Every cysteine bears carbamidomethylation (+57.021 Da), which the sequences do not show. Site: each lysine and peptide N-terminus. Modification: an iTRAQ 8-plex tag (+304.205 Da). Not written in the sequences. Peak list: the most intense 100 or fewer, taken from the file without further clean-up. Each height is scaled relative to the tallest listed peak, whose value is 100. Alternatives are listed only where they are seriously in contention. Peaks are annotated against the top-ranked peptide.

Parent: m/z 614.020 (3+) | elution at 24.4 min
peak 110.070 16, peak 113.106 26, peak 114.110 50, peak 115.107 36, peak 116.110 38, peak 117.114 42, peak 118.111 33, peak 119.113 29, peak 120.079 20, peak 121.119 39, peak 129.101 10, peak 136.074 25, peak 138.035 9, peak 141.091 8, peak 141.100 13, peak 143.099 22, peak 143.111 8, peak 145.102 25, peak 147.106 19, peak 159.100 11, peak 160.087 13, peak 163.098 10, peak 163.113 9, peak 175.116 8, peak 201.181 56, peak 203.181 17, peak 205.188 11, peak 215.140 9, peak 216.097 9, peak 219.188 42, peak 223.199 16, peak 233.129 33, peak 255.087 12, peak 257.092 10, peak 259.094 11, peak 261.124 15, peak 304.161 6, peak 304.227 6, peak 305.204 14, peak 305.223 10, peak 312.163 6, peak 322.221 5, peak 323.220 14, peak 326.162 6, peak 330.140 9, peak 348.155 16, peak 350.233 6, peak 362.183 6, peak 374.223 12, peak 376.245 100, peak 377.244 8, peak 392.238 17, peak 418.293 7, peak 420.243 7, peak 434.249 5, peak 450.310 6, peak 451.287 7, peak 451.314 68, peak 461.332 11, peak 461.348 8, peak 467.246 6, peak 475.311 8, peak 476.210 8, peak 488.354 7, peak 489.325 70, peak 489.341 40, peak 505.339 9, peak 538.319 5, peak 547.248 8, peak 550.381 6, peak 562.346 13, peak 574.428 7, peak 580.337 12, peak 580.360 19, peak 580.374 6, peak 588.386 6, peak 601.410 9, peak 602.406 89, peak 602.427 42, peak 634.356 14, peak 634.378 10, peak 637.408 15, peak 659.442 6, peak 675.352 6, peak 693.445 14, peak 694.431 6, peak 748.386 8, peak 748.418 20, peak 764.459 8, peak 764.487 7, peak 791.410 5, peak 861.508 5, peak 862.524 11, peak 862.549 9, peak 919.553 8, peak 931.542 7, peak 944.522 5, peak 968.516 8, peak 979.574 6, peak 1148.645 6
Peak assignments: 113.106 reporter, 114.110 reporter, 115.107 reporter, 116.110 reporter, 117.114 reporter, 118.111 reporter, 119.113 reporter, 121.119 reporter, 392.238 b(1), 451.314 y(1), 505.339 b(2), 550.381 y(2), 634.378 b(3), 637.408 y(3), 748.418 b(4), 861.508 b(5), 944.522 b(6)-H2O
Interpretation: SLENLTLQSVK (90%)
Modified residues: only the fixed ones | Elemental formula: C67[13C]14H142N20[15N]2O25 | Intensity explained: 27% | Bonds covered: 8 of 10 | Observed mass: 1839.038 Da

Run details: Sample origin: Arachis hypogaea. Experimental condition: run type: fraction series; material: shell; extract: high-pH reversed-phase peptide fraction; itraq channels: mixed treatment conditions. Proteolytic enzyme: trypsin. Instrument of acquisition: TripleTOF 5600.